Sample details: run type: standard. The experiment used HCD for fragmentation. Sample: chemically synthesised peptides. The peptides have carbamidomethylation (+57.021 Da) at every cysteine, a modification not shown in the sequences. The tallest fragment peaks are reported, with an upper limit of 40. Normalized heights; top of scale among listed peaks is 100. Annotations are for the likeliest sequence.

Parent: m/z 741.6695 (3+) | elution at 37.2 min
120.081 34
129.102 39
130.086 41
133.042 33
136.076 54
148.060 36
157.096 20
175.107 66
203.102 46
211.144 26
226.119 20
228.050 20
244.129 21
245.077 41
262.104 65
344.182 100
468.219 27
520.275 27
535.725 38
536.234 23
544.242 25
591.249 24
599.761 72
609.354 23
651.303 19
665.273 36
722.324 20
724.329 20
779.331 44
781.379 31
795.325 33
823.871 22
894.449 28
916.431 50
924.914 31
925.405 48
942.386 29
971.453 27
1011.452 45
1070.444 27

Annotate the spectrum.
b10++ (599.761); a2 (175.107); y2 (262.104); immonium Y (136.076); b2 (203.102); b13++ (779.331); y2-NH3 (245.077); b9++ (535.725); b11++ (665.273); y1 (148.060); immonium F (120.081); b7 (795.325); immonium C(cam) (133.042); b15++ (924.914); y6 (781.379); b8 (942.386); y7 (894.449); internal-IDKY (520.275); b9 (1070.444); b10-NH3++ (591.249); internal-DK (244.129)

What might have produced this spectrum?
TTCGHTHFQQMIDKYINE
Certainty: 0.99
Lower-ranked matches: none close

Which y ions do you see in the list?
y1, y2, y6 and y7.